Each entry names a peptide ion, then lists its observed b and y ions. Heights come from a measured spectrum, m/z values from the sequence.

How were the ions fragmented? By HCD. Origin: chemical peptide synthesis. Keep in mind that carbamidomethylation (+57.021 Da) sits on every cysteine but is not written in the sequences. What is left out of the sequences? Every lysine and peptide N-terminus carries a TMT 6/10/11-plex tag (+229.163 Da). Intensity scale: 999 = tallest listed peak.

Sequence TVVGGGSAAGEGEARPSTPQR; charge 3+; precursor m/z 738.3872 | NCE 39
175.119	692	y1
331.218	692	b1
400.230	307	y3
430.286	692	b2
456.754	768	y8(2+)
529.355	461	b3
549.786	615	y10(2+)
586.376	154	b4
643.398	77	b5
678.337	77	y13(2+)
685.363	999	y6
700.419	307	b6
764.899	230	b15(2+)
787.451	384	b7
814.393	154	y17(2+)
842.904	692	y18(2+)
856.942	77	b17(2+)
858.488	307	b8
892.438	615	y19(2+)
907.466	230	b18(2+)
912.501	77	y8
929.525	230	b9
941.972	461	y20(2+)
986.547	154	b10
1020.021	307	b20(2+)
1115.589	154	b11
1301.653	154	b13

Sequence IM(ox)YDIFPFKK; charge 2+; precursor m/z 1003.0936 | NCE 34
343.254	579	b1
376.276	280	y1
490.290	150	b2
562.865	110	y5(2+)
619.407	250	y6(2+)
653.353	50	b3
676.921	30	y7(2+)
733.534	140	y2
758.452	50	y8(2+)
768.380	350	b4
815.459	110	b9(2+)
831.970	50	y9(2+)
880.602	50	y3
881.464	190	b5
977.655	999	y4
1028.532	210	b6
1124.723	380	y5
1237.807	260	y6
1352.834	90	y7
1515.898	60	y8
1662.933	30	y9

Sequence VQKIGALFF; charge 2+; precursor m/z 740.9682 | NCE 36
166.086	50	y1
313.155	50	y2
329.239	140	b1
457.297	90	b2
464.323	150	b4(2+)
492.834	360	b5(2+)
528.352	999	b6(2+)
584.895	839	b7(2+)
658.429	340	b8(2+)
814.555	80	b3
927.639	50	b4
984.661	130	b5
1024.639	90	y7
1055.698	140	b6
1152.698	110	y8